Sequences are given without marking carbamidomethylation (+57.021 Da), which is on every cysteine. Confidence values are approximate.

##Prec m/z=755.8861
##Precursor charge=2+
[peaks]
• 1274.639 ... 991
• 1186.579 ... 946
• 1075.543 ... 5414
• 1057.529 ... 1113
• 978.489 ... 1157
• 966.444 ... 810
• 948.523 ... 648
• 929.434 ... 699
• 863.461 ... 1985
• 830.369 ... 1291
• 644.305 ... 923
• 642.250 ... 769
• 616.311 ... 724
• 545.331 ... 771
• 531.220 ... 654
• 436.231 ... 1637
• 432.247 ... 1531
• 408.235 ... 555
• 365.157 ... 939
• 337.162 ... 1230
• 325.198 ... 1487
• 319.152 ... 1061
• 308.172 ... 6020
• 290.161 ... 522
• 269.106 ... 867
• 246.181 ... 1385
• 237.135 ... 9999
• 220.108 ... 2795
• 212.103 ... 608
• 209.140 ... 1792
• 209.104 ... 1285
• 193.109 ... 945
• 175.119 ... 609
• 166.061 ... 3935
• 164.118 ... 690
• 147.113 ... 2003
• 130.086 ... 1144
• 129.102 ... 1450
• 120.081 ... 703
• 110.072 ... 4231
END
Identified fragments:
m/z 147.113: y_1 +K
m/z 246.181: y_2 +V
m/z 432.247: y_4 +GE
m/z 545.331: y_5 +I
m/z 863.461: y_8 +GNF
m/z 978.489: y_9 +N(deam)
m/z 1075.543: y_10 +P
m/z 1274.639: y_12 +AQ
m/z 237.135: b_2 +VH
m/z 308.172: b_3 +A
m/z 436.231: b_4 +Q
m/z 966.444: b_9
m/z 129.102: y_1-H2O
m/z 130.086: y_1-NH3
m/z 1057.529: y_10-H2O
m/z 1186.579: y_11-NH3
m/z 290.161: b_3-H2O
m/z 209.140: a_2
m/z 408.235: a_4
m/z 209.104: internal-HA
m/z 337.162: internal-HAQ
m/z 531.220: internal-PN(deam)GNF
m/z 644.305: internal-PN(deam)GNFI
m/z 110.072: H immonium
m/z 120.081: F immonium
Ranked matches:
1. VHAQPN(deam)GNFIGEVK	0.99
Modifications: deamidation on N6 | Molecular formula: C67H103N19O21 | Theoretical neutral mass: 1509.7576 Da | Precursor error: +0.0 ppm | Share of listed intensity explained: 74% | Backbone bonds with an ion: 9 of 13 | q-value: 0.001 | Observed mass: 1509.758 Da

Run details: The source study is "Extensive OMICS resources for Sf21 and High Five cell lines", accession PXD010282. Species listed for the study: Spodoptera frugiperda and Trichoplusia ni. Experimental condition: strain: Sf21; material: cells; extract: tryptic peptides, high pH reversed-phase prefractionated; method: MaxQuant Andromeda peak list, HCD FTMS. Proteins were digested with trypsin. Processing: isotope clusters collapsed and converted to charge 1; other peaks left as measured.